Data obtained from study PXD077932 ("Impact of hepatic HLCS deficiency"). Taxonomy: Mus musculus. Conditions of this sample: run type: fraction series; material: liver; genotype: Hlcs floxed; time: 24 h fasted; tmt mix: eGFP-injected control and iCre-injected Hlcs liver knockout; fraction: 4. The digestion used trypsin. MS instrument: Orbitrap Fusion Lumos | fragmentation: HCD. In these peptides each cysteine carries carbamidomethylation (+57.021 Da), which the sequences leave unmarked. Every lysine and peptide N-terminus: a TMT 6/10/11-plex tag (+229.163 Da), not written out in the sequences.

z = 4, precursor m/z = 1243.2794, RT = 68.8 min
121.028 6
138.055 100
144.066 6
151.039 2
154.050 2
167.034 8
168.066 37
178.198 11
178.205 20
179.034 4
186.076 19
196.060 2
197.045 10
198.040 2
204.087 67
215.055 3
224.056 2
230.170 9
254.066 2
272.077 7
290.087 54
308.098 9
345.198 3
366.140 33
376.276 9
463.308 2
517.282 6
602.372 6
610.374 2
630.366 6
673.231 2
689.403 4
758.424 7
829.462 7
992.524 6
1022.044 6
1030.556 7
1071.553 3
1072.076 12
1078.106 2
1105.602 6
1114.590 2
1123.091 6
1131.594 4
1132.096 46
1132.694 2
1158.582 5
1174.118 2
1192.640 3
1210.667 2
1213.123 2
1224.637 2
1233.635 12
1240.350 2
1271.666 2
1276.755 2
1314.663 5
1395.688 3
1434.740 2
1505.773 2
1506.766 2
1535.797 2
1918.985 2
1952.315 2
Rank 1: DATIQAYLSSGN[Glycan:HexNAc5Hex6NeuGc3]FSK at M+1
Estimated confidence: 0.90
Mods: an N-glycan of composition HexNAc5Hex6NeuGc3 on N12
Calculated monoisotopic mass: 4968.0840 Da
Protein: Lysosome-associated membrane glycoprotein 1 (Lamp1, P11438)
Species: Mus musculus
Measured neutral mass: 4969.088 Da (M+1 peak)
Residues the ladder does not order: A2-T3, S10-N12
Identified fragments: 138.055 HexNAc fragment oxonium, 204.087 HexNAc oxonium, 290.087 NeuGc-H2O oxonium, 1132.096 Y1²⁺, 168.066 HexNAc-2H2O oxonium, 366.140 HexHexNAc oxonium, 186.076 HexNAc-H2O oxonium, 1233.635 Y2²⁺, 308.098 NeuGc oxonium, 230.170 whole tag, 376.276 y1, 1030.556 Y0²⁺, 758.424 b5, 829.462 b6, 602.372 a4, 630.366 b4, 517.282 b3, 992.524 b7, 144.066 HexNAc fragment oxonium, 1105.602 b8, 1314.663 Y3²⁺, 1395.688 Y4²⁺, 345.198 b1, 1192.640 b9, 463.308 y2, 610.374 y3